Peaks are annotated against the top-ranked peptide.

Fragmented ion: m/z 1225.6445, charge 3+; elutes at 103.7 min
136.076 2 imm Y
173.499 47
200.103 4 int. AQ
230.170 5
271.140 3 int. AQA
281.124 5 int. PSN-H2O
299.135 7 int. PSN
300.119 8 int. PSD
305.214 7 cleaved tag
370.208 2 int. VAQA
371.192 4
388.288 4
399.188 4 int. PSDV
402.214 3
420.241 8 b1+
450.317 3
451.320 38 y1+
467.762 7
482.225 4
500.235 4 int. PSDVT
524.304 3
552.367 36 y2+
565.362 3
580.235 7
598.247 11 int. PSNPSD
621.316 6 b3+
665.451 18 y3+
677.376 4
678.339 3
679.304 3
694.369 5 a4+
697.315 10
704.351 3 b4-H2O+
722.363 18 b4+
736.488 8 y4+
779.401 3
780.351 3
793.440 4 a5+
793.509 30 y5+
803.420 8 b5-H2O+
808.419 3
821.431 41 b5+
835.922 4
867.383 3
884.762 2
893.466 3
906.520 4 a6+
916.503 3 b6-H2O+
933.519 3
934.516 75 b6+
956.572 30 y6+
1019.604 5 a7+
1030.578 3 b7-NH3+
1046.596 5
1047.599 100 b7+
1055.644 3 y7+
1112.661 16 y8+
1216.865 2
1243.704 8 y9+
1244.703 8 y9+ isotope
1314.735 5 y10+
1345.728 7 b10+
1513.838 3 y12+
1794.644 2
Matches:
#1 [+304.2071]-DSNTVLLPSNPSDVTSMVAQAMGVYGALTK[+304.2071] 0.99
Modified residues: a TMTpro tag on the N-terminus and a TMTpro tag on K30
Monoisotopic mass: 3673.9192 Da
Mass error: -2.1 ppm
Matched intensity: 79%
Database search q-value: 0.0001
Species: Rattus norvegicus
Precursor neutral mass: 3673.912 Da
Order taken from the database: S2-N3, P8-N10, P11-V18, A19-Q20

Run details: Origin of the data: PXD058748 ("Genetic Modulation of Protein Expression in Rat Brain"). The biological material was derived from Rattus norvegicus. Sample conditions: material: whole brain. Digestion was done with trypsin. Instrument: Orbitrap Fusion; fragmentation: HCD.